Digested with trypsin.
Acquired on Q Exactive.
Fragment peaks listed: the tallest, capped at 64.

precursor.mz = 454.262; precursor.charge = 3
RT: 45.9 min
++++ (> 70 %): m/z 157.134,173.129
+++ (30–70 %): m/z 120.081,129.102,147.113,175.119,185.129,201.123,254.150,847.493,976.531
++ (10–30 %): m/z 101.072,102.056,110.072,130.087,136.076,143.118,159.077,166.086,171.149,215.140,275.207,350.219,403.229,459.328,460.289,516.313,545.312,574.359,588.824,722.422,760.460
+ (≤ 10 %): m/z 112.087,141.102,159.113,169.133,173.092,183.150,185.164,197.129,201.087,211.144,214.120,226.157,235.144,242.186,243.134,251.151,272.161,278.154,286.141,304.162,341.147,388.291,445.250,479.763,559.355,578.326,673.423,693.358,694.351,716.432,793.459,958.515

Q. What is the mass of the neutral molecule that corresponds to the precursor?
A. 1359.764 Da [(m/z − 1.00728) × 3].

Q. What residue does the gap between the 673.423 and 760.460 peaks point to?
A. Observed 87.037, residue mass 87.032, matched to serine (S).

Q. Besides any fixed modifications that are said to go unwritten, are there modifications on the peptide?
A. No modification to report.

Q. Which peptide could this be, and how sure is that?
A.
1. IASLESSVDAIKK, 0.99

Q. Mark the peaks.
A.
- 102.056: imm. E
- 129.102: y1-H2O
- 130.087: y1-NH3
- 147.113: y1
- 157.134: a2
- 159.077: int AS
- 173.129: int SL-CO
- 185.129: b2
- 201.123: int SL
- 215.140: int LE-CO
- 242.186: int IK
- 243.134: int LE
- 254.150: b3-H2O
- 272.161: b3
- 275.207: y2
- 286.141: int VDA
- 388.291: y3
- 459.328: y4
- 479.763: y9-H2O++
- 545.312: y10++
- 574.359: y5
- 588.824: y11++
- 673.423: y6
- 760.460: y7
- 847.493: y8
- 958.515: y9-H2O
- 976.531: y9
Likely also present: LAYVAITR/2 at m/z 453.77, with y1 175.119, y4 460.289, y5 559.355, y6 722.422, y7 793.459